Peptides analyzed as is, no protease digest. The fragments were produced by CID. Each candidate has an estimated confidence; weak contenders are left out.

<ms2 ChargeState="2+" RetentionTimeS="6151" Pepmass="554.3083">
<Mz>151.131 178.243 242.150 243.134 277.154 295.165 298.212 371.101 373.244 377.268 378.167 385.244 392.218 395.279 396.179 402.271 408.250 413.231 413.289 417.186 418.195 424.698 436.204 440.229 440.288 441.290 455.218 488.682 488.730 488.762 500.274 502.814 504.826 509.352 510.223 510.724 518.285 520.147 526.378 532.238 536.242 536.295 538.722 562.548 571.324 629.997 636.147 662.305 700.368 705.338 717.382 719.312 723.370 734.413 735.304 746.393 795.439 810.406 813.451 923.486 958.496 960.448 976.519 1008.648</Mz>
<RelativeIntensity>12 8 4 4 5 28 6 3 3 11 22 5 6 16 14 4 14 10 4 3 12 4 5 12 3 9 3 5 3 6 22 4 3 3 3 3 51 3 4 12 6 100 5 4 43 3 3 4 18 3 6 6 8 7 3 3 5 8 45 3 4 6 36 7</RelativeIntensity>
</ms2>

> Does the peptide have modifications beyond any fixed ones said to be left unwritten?
The answer is no.

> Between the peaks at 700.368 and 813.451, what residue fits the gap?
The spacing of 113.083 matches leucine or isoleucine (L/I), whose residue mass is 113.084.

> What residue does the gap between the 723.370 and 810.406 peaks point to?
The residue mass of serine (S) is 87.032, which matches the gap of 87.036.

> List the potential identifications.
ALLSWEIYL, secure

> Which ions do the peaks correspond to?
y2-H2O 277.154
y2 295.165
b3 298.212
b4 385.244
y3 408.250
b5 571.324
b6 700.368
y5 723.370
b7-H2O 795.439
y6 810.406
b7 813.451
y7 923.486
b8-H2O 958.496
b8 976.519

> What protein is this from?
Transient receptor potential cation channel subfamily M member 2 (TRPM2, O94759), residues 1120 to 1128.

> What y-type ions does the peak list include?
y2, y3, y5, y6 and y7.

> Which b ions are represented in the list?
b3, b4, b5, b6, b7 and b8.